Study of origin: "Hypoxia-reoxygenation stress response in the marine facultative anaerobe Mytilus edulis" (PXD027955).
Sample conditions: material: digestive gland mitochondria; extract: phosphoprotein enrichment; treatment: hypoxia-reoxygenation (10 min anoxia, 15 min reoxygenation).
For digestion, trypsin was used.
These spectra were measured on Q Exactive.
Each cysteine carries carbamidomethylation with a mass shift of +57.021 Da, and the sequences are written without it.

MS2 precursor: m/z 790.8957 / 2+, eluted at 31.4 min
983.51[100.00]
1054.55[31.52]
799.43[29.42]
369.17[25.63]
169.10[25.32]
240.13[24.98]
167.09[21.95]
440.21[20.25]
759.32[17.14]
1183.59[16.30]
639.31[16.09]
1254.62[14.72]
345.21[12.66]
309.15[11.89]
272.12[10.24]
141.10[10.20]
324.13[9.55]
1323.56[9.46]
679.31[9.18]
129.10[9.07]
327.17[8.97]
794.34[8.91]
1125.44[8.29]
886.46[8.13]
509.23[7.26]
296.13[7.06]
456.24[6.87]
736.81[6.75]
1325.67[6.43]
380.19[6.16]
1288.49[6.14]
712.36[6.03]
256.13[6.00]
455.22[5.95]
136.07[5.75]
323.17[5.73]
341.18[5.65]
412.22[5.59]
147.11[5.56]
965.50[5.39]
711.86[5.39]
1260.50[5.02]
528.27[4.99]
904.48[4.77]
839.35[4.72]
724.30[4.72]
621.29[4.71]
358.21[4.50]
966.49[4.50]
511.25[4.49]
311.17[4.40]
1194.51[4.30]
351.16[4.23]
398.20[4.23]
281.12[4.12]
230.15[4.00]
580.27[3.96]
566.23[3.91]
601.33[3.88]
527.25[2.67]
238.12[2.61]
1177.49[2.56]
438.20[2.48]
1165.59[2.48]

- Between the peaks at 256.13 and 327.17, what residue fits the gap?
  The residue matching the gap of 71.04 is alanine (A), residue mass 71.04.

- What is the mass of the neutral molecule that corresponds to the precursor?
  First m/z − 1.00728, then × 2: 1579.777 Da.

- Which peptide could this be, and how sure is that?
  SAPAAEAPSPTQQPTK
ID confidence: 99%

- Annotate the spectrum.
  129.10 y_1-H2O, 141.10 int. AP-CO, 147.11 y_1, 169.10 int. AP, 230.15 y_2-H2O, 238.12 b_3-H2O, 240.13 int. APA, 256.13 b_3, 272.12 int. AAE, 309.15 b_4-H2O, 311.17 int. APAA, 327.17 b_4, 345.21 y_3, 369.17 int. PAAE, 380.19 b_5-H2O, 398.20 b_5, 440.21 int. PAAEA, 455.22 int. PTQQ, 456.24 y_4-NH3, 509.23 b_6-H2O, 511.25 int. PSPTQ, 527.25 b_6, 580.27 b_7-H2O, 601.33 y_5, 639.31 int. PSPTQQ, 711.86 y_14++, 712.36 y_14++ isotope, 799.43 y_7, 886.46 y_8, 965.50 y_9-H2O, 966.49 y_9-NH3, 983.51 y_9, 1054.55 y_10, 1165.59 y_11-H2O, 1183.59 y_11, 1254.62 y_12, 1325.67 y_13

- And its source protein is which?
  Dihydrolipoyllysine-residue succinyltransferase component of 2-oxoglutarate dehydrogenase complex, mitochondrial (MEDL_41700, A0A8S3TBG8), residues 169 to 184.

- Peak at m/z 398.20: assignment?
  m/z 398.20 is labelled b_5, which refers to the first 5 residues (SAPAA), charge 1+.

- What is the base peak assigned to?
  The ion y_9 gives the peak at m/z 983.51; it corresponds to the last 9 residues (PSPTQQPTK), charge 1+.